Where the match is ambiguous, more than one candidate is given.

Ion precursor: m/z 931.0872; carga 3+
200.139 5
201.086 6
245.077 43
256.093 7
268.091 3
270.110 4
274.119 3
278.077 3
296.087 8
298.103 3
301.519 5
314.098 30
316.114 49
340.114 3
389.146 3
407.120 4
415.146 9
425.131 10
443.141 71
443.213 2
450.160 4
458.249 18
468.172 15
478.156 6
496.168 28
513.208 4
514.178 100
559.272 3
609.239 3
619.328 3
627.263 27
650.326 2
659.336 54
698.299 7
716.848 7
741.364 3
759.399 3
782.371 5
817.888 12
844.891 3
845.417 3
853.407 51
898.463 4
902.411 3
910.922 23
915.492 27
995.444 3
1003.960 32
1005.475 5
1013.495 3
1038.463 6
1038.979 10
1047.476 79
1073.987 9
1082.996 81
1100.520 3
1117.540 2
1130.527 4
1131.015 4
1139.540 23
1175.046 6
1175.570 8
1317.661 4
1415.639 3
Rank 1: [Gln->pyro-Glu]-QSDEALASWDAAMDTVSDAAHAAYRR (99%)
Molecular formula: C117H175N35O43S; Bonds covered: 14 of 25; Neutral mass: 2790.240 Da
What each peak is:
b5	514.18
y20^2	1083.00
y19^2	1047.48
b4	443.14
y12^2	659.34
y16^2	853.41
DEA internal	316.11
DE internal	245.08
y18^2	1003.96
b3	314.10
b5-H2O	496.17
y8	915.49
b6	627.26
y17^2	910.92
y21^2	1139.54
y8^2	458.25
y15^2	817.89
b4-H2O	425.13
y20-H2O^2	1073.99
a4	415.15
b3-H2O	296.09
y13^2	716.85
b7	698.30
EA internal	201.09
y22^2	1175.05
y19-H2O^2	1038.46
y14^2	782.37
y12	1317.66
y8-NH3	898.46
y21-NH3^2	1131.02
y21-H2O^2	1130.53
y17-NH3^2	902.41
y9-NH3	1013.50
SWD internal	389.15
y10-NH3	1100.52
y16-NH3^2	844.89
y5-NH3	619.33
DEA-H2O internal	298.10
SW internal	274.12
y18-NH3^2	995.44
y12-H2O^2	650.33
y10	1117.54

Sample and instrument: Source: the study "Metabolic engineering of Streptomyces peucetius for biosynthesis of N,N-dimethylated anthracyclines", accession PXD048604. Sample source (organism): Streptomyces peucetius subsp. caesius. The digestion used trypsin. Peptides were fragmented with HCD and the spectra were recorded on Q Exactive HF.